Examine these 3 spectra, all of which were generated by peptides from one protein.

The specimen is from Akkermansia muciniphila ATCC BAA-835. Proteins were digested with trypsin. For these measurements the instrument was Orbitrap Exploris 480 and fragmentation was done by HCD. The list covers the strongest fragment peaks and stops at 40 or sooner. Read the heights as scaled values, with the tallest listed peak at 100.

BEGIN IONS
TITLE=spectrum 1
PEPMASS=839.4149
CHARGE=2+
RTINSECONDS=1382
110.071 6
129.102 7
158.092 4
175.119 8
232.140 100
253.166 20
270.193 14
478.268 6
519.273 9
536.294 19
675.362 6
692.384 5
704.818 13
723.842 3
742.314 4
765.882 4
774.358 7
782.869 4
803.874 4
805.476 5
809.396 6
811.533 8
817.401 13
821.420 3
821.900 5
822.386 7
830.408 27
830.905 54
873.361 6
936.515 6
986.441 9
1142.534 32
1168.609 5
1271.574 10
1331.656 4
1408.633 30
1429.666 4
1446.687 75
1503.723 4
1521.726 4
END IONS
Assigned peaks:
175.12 → y1
232.14 → y2
742.31 → y6
873.36 → y7
986.44 → y8
1142.53 → y10
1271.57 → y11
1408.63 → y12
704.82 → y12^2
782.87 → y13^2
270.19 → b2
536.29 → b4
692.38 → b6
805.48 → b7
936.52 → b8
1168.61 → b10
1331.66 → b11
1446.69 → b12
723.84 → b12^2
1503.72 → b13
158.09 → y1-NH3
774.36 → y13-NH3^2
253.17 → b2-NH3
675.36 → b6-NH3
1429.67 → b12-NH3
830.41 → p-H2O^2
830.91 → p-NH3^2
110.07 → imm H
Leading candidate: IRHEGVLMTMYDGR
Reliability: 99%

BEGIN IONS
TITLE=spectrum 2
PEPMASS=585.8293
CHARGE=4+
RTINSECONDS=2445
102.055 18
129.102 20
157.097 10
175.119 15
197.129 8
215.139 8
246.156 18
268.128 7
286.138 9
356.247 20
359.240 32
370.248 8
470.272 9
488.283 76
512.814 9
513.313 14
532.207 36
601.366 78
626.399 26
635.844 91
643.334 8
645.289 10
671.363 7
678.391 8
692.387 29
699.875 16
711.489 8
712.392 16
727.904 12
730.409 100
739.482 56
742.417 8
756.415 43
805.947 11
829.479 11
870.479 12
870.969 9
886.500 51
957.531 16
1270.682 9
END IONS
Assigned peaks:
175.12 → y1
246.16 → y2
359.24 → y3
488.28 → y4
601.37 → y5
730.41 → y6
829.48 → y7
886.50 → y8
957.53 → y9
513.31 → b4
626.40 → b5
739.48 → b6
370.25 → b6^2
512.81 → b9^2
1270.68 → b11
635.84 → b11^2
692.39 → b12^2
727.90 → b13^2
756.42 → b14^2
805.95 → b15^2
870.48 → b16^2
470.27 → y4-H2O
712.39 → y6-H2O
711.49 → a6
129.10 → int GV-CO
157.10 → int GV
268.13 → int PST-H2O
286.14 → int PST
532.21 → int PSTMD
645.29 → int PSTMDL
102.06 → imm E
Leading candidate: KRLDIIPSTMDLAGVEIELAR
Reliability: 99%

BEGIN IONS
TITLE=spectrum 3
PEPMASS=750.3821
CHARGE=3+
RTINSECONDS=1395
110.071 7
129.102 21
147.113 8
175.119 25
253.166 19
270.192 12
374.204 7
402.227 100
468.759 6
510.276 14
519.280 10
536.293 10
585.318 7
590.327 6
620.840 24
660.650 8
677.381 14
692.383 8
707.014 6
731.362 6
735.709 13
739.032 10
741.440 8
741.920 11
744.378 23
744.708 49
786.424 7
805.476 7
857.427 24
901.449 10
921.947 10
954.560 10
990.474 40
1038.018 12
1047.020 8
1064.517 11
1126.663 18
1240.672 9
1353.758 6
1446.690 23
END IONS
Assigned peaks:
175.12 → y1
590.33 → y5
402.23 → y7^2
857.43 → y15^2
921.95 → y16^2
990.47 → y17^2
660.65 → y17^3
270.19 → b2
536.29 → b4
692.38 → b6
805.48 → b7
468.76 → b8^2
519.28 → b9^2
1446.69 → b12
1038.02 → b18^2
786.42 → y7-NH3
901.45 → y8-NH3
1064.52 → y9-NH3
253.17 → b2-NH3
510.28 → b9-H2O^2
744.38 → p-H2O^3
744.71 → p-NH3^3
110.07 → imm H
Leading candidate: IRHEGVLMTMYDGRTNLSR
Reliability: 99%

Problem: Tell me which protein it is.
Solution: Cobyrinic acid ac-diamide synthase (Amuc_0079, B2ULD5).

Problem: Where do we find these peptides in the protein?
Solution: KRLDIIPSTMDLAGVEIELAR (78-98), IRHEGVLMTMYDGR (177-190), IRHEGVLMTMYDGRTNLSR (177-195).

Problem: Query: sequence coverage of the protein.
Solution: The peptides cover 40 of the 256 residues, i.e. 16%.